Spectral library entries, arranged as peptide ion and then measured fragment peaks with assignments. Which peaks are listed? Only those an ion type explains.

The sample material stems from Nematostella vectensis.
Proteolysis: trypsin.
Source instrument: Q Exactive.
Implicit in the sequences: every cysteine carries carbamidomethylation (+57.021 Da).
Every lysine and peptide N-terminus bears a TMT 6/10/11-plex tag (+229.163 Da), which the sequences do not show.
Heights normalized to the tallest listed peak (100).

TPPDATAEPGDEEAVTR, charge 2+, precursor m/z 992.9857
175.118 / 14 = y1
213.086 / 3 = int. PD
230.169 / 50 = cleaved tag
259.139 / 4 = y2-NH3
276.165 / 3 = y2
284.123 / 5 = int. PDA
303.222 / 28 = a1
310.138 / 9 = int. PPD
331.216 / 61 = b1
381.175 / 5 = int. PPDA
400.274 / 8 = a2
446.270 / 11 = y4
482.223 / 3 = int. PPDAT
528.192 / 4 = int. PGDEE
553.260 / 4 = int. PPDATA
575.313 / 8 = y5
599.228 / 3 = int. PGDEEA
640.348 / 20 = b4
704.354 / 29 = y6
779.351 / 3 = y15^2
883.468 / 4 = b7
973.454 / 54 = y9
983.976 / 6 = parent-H2O^2
1012.510 / 17 = b8
1102.496 / 8 = y10
1173.534 / 9 = y11
1274.580 / 8 = y12
1281.614 / 4 = b11
1345.618 / 29 = y13
1460.644 / 8 = y14
1557.697 / 13 = y15
1636.737 / 7 = y16-H2O
1654.748 / 100 = y16
Confidence in the match: 0.99

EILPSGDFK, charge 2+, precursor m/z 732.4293
102.055 / 2 = Imm-E
120.081 / 8 = Imm-F
230.169 / 100 = cleaved tag
331.217 / 21 = a1
357.140 / 3 = int. PSGD
359.211 / 84 = b1
376.274 / 30 = y1
440.240 / 5 = y6^2
444.300 / 25 = a2
472.296 / 92 = b2
523.342 / 64 = y2
557.384 / 14 = a3
585.379 / 73 = b3
638.370 / 5 = y3
695.389 / 11 = y4
723.424 / 6 = parent-H2O^2
769.464 / 3 = b5
782.422 / 11 = y5
861.466 / 4 = y6-H2O
941.511 / 24 = b7
992.558 / 28 = y7
1088.573 / 3 = b8
1105.640 / 14 = y8
Confidence in the match: 0.99

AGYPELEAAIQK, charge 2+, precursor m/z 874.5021
136.075 / 7 = Imm-Y
199.107 / 3 = int. PE-CO
227.102 / 7 = int. PE
230.169 / 100 = cleaved tag
273.211 / 12 = a1
301.206 / 20 = b1
340.185 / 5 = int. PEL
358.227 / 33 = b2
376.274 / 35 = y1
469.228 / 5 = int. PELE
487.306 / 5 = y2-NH3
493.295 / 48 = a3
504.332 / 33 = y2
521.290 / 64 = b3
540.264 / 4 = int. PELEA
611.301 / 8 = int. PELEAA
617.416 / 18 = y3
688.453 / 18 = y4
719.389 / 4 = a5
747.384 / 21 = b5
759.489 / 19 = y5
832.473 / 5 = a6
860.468 / 9 = b6
888.531 / 13 = y6
961.511 / 4 = a7
989.510 / 18 = b7
1001.616 / 12 = y7
1060.547 / 15 = b8
1130.661 / 3 = y8
1131.584 / 22 = b9
1227.711 / 47 = y9
1244.669 / 12 = b10
1372.728 / 7 = b11
1390.766 / 4 = y10
1447.795 / 9 = y11
Confidence in the match: 0.99